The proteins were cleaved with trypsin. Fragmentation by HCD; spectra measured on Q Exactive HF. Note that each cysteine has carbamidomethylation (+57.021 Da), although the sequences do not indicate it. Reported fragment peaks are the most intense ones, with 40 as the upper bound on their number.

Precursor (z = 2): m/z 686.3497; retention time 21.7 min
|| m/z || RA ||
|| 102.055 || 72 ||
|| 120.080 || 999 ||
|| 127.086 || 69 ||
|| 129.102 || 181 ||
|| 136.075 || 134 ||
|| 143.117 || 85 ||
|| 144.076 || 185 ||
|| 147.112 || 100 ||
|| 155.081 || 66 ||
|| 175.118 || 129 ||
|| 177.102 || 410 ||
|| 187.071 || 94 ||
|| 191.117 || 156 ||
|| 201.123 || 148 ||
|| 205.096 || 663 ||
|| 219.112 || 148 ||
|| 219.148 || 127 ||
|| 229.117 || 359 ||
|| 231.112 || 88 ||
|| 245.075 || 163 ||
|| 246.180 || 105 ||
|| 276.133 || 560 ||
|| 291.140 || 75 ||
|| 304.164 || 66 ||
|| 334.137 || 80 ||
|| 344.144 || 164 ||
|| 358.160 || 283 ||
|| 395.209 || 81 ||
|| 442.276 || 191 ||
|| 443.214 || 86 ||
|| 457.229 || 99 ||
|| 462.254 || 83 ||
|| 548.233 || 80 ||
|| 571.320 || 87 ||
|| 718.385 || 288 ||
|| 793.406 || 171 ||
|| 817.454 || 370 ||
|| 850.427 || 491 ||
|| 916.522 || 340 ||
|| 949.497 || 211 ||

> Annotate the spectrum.
120.080: imm(F), 127.086: internal-GP-CO, 129.102: y(1)-H2O, 147.112: y(1), 155.081: internal-GP, 177.102: a(2), 191.117: internal-FA-CO, 205.096: b(2), 219.112: internal-FA, 246.180: y(2), 276.133: b(3), 304.164: internal-FVG, 462.254: y(4), 548.233: internal-PSFTD, 793.406: y(7), 850.427: y(8), 949.497: y(9)

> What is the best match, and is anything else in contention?
GFAFVGPSFTDVK
Match probability: 99%
Also possible: none found
Another precursor seems to contribute: IDEVVVFEPLGR (2+, m/z 686.88): 175.118: y(1), 229.117: b(2), 358.160: b(3), 442.276: y(4), 457.229: b(4), 571.320: y(5), 718.385: y(6), 817.454: y(7), 916.522: y(8)